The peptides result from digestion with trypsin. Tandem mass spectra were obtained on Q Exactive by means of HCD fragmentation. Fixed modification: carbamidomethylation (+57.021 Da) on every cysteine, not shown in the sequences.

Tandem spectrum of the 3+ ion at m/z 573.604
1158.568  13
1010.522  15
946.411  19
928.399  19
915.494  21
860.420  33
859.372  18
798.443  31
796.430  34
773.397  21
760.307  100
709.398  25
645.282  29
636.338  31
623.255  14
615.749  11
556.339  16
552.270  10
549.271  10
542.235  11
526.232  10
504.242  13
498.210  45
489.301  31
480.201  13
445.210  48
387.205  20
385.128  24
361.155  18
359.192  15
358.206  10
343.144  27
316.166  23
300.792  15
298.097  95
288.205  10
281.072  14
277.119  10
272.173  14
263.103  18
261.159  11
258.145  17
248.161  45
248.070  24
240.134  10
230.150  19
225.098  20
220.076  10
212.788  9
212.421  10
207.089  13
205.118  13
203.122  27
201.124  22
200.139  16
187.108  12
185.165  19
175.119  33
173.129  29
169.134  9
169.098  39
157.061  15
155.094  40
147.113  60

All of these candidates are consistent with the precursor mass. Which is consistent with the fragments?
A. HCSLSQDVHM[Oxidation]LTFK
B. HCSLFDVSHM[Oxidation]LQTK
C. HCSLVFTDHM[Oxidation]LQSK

(B)

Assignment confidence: very strong, 99%
Peaks accounted for: [(147.113, "y1 +K"), (248.161, "y2 +T"), (489.301, "y4 +LQ"), (636.338, "y5 +M[Oxidation]"), (773.397, "y6 +H"), (387.205, "y6^2+"), (860.420, "y7 +S"), (298.097, "b2 +HC"), (385.128, "b3 +S"), (498.210, "b4 +L"), (645.282, "b5 +F"), (760.307, "b6 +D"), (859.372, "b7 +V"), (946.411, "b8 +S"), (542.235, "b9^2+ +H"), (615.749, "b10^2+ +M[Oxidation]"), (230.150, "y2-H2O"), (358.206, "y3-H2O"), (359.192, "y3-NH3"), (709.398, "y6-CH4SO"), (796.430, "y7-CH4SO"), (1010.522, "y9-CH4SO"), (480.201, "b4-H2O"), (928.399, "b8-H2O"), (552.270, "parent-CH4SO^3+"), (169.098, "int VS-H2O"), (173.129, "int SL-CO"), (187.108, "int VS"), (201.124, "int SL"), (207.089, "int SH-H2O"), (220.076, "int CS-CO"), (225.098, "int SH"), (248.070, "int CS"), (261.159, "int LF"), (263.103, "int FD"), (343.144, "int CSL-H2O"), (361.155, "int CSL")]